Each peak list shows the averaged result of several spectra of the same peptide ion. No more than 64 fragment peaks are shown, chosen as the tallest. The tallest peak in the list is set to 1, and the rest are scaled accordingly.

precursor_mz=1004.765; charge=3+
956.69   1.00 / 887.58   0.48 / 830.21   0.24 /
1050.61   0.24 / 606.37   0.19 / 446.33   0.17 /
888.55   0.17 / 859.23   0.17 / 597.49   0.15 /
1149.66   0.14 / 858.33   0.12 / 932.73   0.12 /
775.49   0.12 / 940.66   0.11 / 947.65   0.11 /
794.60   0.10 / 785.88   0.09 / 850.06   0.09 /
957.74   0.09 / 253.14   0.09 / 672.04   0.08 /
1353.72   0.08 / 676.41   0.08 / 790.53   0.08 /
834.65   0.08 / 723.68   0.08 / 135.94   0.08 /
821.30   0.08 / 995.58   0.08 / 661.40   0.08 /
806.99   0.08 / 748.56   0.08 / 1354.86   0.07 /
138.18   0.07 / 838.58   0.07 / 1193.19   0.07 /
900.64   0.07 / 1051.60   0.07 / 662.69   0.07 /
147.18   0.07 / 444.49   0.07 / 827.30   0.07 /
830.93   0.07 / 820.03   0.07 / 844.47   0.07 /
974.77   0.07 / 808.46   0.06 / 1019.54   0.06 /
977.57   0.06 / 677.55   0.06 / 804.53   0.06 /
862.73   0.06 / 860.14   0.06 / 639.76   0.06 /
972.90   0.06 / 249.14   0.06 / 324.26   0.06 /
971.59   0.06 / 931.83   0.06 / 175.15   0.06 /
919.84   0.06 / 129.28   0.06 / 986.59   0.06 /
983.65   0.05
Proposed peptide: DHASQHVSDSM(+15.99)MMN(+0.98)AGFVYPENTPTTK (75%); DHASQHVSDSMM(+15.99)MN(+0.98)AGFVYPENTPTTK (15%); DHASQHVSDSMMM(+15.99)N(+0.98)AGFVYPENTPTTK (5%)
Fragment matches (best match):
956.69   1.00 (n/a) / 887.58   0.48 (y8) / 830.21   0.24 (b15++) /
1050.61   0.24 (y9) / 606.37   0.19 (b11++) / 446.33   0.17 (y4) /
888.55   0.17 (y8 isotope) / 859.23   0.17 (b16++) / 597.49   0.15 (b11-H2O++) /
1149.66   0.14 (y10) / 858.33   0.12 (n/a) / 932.73   0.12 (b17++) /
775.49   0.12 (b7) / 940.66   0.11 (n/a) / 947.65   0.11 (n/a) /
794.60   0.10 (n/a) / 785.88   0.09 (b14-H2O++) / 850.06   0.09 (b16-H2O++) /
957.74   0.09 (n/a) / 253.14   0.09 (b2) / 672.04   0.08 (b12++) /
1353.72   0.08 (y12) / 676.41   0.08 (b6) / 790.53   0.08 (y7) /
834.65   0.08 (n/a) / 723.68   0.08 (n/a) / 135.94   0.08 (n/a) /
821.30   0.08 (n/a) / 995.58   0.08 (n/a) / 661.40   0.08 (y6) /
806.99   0.08 (n/a) / 748.56   0.08 (n/a) / 1354.86   0.07 (y12 isotope) /
138.18   0.07 (n/a) / 838.58   0.07 (n/a) / 1193.19   0.07 (n/a) /
900.64   0.07 (n/a) / 1051.60   0.07 (y9 isotope) / 662.69   0.07 (n/a) /
147.18   0.07 (y1) / 444.49   0.07 (y8++) / 827.30   0.07 (n/a) /
830.93   0.07 (n/a) / 820.03   0.07 (n/a) / 844.47   0.07 (b8-H2O) /
974.77   0.07 (n/a) / 808.46   0.06 (n/a) / 1019.54   0.06 (n/a) /
977.57   0.06 (b9) / 677.55   0.06 (n/a) / 804.53   0.06 (n/a) /
862.73   0.06 (n/a) / 860.14   0.06 (n/a) / 639.76   0.06 (n/a) /
972.90   0.06 (n/a) / 249.14   0.06 (n/a) / 324.26   0.06 (b3) /
971.59   0.06 (n/a) / 931.83   0.06 (n/a) / 175.15   0.06 (y3++) /
919.84   0.06 (n/a) / 129.28   0.06 (y1-H2O) / 986.59   0.06 (n/a) /
983.65   0.05 (n/a)

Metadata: The sample is from Zea mays. Ion dissociation was performed by HCD. Low-resolution MS/MS; allow 0.5 m/z on fragment masses.